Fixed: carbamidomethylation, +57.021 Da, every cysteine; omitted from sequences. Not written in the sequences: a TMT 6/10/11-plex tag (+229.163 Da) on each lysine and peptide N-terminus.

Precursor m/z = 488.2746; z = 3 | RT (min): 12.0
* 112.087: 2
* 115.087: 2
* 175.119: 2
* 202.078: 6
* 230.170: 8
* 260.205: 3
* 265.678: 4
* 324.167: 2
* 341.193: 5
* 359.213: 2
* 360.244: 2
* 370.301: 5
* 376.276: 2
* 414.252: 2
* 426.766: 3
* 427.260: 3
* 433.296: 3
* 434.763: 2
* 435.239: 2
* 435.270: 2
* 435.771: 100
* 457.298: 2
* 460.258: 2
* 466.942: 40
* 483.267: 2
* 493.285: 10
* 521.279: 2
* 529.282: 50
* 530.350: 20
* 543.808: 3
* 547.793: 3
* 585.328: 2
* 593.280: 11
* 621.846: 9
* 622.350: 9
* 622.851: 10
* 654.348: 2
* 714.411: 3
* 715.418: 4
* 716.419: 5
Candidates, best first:
1. M[Oxidation]TDPSRPGK (0.99)
Backbone bonds with an ion: 6 of 8
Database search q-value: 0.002
Matched peaks: 112.09 [Imm-R-17]; 230.17 [intact tag]; 265.68 [y(3)(2+)]; 341.19 [PSR internal]; 376.28 [y(1)]; 414.25 [b(2)-64]; 426.77 [y(6)-18(2+)]; 427.26 [y(6)-17(2+)]; 433.30 [y(2)]; 435.77 [y(6)(2+)]; 466.94 [precursor-64(3+)]; 493.29 [y(7)(2+)]; 529.28 [b(3)-64]; 530.35 [y(3)]; 543.81 [y(8)(2+)]; 593.28 [b(3)]

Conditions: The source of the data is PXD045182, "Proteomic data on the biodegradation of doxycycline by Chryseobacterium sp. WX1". Material from Chryseobacterium sp. P567 was analysed. Recorded for this sample: strain: WX1; material: cells; time: 24 h; medium: doxycycline degradation medium. Proteins were cut into peptides with trypsin. Data were collected with HCD fragmentation on Orbitrap Exploris 480.